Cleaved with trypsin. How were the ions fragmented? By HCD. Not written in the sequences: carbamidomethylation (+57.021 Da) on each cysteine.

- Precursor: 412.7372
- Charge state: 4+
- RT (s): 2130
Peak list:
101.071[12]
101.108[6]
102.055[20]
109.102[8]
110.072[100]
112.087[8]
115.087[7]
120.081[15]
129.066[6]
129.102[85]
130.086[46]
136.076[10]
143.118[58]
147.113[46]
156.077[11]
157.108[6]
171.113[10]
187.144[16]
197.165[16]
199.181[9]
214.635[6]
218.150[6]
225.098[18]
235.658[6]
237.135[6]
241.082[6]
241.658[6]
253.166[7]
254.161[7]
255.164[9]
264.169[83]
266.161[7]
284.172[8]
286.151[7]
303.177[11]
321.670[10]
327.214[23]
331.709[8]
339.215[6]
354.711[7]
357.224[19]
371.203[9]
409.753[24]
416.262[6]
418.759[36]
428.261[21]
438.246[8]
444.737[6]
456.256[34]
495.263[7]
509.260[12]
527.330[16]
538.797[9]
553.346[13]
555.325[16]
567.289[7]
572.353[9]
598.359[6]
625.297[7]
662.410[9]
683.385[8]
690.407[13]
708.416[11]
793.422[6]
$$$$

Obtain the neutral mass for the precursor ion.
Using (m/z − 1.00728) × 4, the mass is 1646.920 Da.

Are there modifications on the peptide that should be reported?
Negative.

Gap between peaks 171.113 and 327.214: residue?
The gap equals 156.101 and corresponds to arginine (R), which has a residue mass of 156.101.

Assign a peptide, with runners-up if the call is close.
GLREVQEPRLVSHK - 99%

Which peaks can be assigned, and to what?
immonium Q (101.071); immonium K (101.108); immonium E (102.055); immonium H (110.072); immonium R-NH3 (112.087); y1-H2O+ (129.102); y1-NH3+ (130.086); a2+ (143.118); y1+ (147.113); b2+ (171.113); int SH (225.098); int PR (254.161); y2-H2O+ (266.161); y2+ (284.172); int RE (286.151); b3+ (327.214); y3+ (371.203); y7-H2O++ (409.753); y7++ (418.759); a4+ (428.261); b4-H2O+ (438.246); b4+ (456.256); a5+ (527.330); y9-NH3++ (538.797); int PRLVS (553.346); b5+ (555.325); b6+ (683.385); int PRLVSH (690.407)

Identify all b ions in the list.
b2, b3, b4, b5 and b6.

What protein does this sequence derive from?
Guanylin (Guca2a, P33680), residues 41 to 54.